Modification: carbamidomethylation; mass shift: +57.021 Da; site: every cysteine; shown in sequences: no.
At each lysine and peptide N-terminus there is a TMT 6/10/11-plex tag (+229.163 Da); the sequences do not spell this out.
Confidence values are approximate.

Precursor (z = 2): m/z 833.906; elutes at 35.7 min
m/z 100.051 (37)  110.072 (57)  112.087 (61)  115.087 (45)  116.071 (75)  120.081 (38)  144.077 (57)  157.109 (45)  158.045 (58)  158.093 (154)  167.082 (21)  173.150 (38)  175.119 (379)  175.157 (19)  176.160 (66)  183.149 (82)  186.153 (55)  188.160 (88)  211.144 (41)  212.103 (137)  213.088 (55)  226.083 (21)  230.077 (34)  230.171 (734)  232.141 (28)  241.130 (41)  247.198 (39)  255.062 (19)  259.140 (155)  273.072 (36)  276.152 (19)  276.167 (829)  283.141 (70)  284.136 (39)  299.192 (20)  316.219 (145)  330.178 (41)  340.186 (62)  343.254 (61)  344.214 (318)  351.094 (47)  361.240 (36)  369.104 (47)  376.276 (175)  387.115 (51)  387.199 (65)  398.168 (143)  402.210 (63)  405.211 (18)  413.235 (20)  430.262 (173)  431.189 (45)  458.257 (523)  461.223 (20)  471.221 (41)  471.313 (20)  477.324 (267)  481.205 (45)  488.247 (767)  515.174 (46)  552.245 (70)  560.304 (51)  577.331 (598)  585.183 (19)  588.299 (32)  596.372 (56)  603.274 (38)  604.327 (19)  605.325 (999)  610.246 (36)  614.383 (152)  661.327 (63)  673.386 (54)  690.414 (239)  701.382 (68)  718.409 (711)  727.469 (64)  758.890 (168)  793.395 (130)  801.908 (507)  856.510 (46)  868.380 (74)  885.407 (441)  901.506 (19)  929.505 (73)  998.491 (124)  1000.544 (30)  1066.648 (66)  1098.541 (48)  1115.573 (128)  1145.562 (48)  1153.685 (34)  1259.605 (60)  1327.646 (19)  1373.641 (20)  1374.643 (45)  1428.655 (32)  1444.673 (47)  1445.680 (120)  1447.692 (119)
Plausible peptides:
  NNFLPNADM(ox)ETR (99%)
Modifications: oxidation on M9; Formula: C67[13C]4H112N19[15N]O24S; Theoretical neutral mass: 1665.7984 Da; Intensity explained: 73%; Cleavages seen: 10 of 11; From protein: Ubiquitin carboxyl-terminal hydrolase 9X (Usp9x, P70398); Residues: 1133-1144; Species: Mus musculus; Observed mass: 1665.797 Da
Peaks accounted for: 112.09 immonium R-NH3 | 120.08 immonium F | 157.11 y1-H2O | 158.09 y1-NH3 | 175.12 y1 | 183.15 internal LP-CO | 211.14 internal LP | 212.10 internal PN | 230.17 tag ion | 259.14 y2-NH3 | 276.17 y2 | 283.14 internal PNA | 316.22 a1 | 344.21 b1 | 387.20 y3-H2O | 398.17 internal PNAD | 405.21 y3 | 430.26 a2 | 458.26 b2 | 488.25 y4-CH4SO | 552.25 y4 | 577.33 a3 | 588.30 b3-NH3 | 603.27 y5-CH4SO | 605.33 b3 | 690.41 a4 | 701.38 b4-NH3 | 718.41 b4 | 801.91 parent-CH4SO(2+) | 885.41 y8-CH4SO | 901.51 a6 | 929.51 b6 | 998.49 y9-CH4SO | 1000.54 b7 | 1098.54 b8-NH3 | 1115.57 b8 | 1145.56 y10-CH4SO | 1259.61 y11-CH4SO | 1327.65 b10-CH4SO | 1373.64 b10-H2O

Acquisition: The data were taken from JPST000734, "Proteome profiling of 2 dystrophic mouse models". The sample was sourced from Mus musculus. Experimental condition: strain: C57BL/6 background; material: tibialis anterior muscle; health: mixed: healthy and Duchenne muscular dystrophy models; time: 80 weeks of age; multiplexed genotypes: wild type, mdx, mdx52 (3 mice each); fraction: IEF fraction 40. The peptides come from proteins digested with trypsin. The fragmentation method was HCD, and the measurements were made on Q Exactive.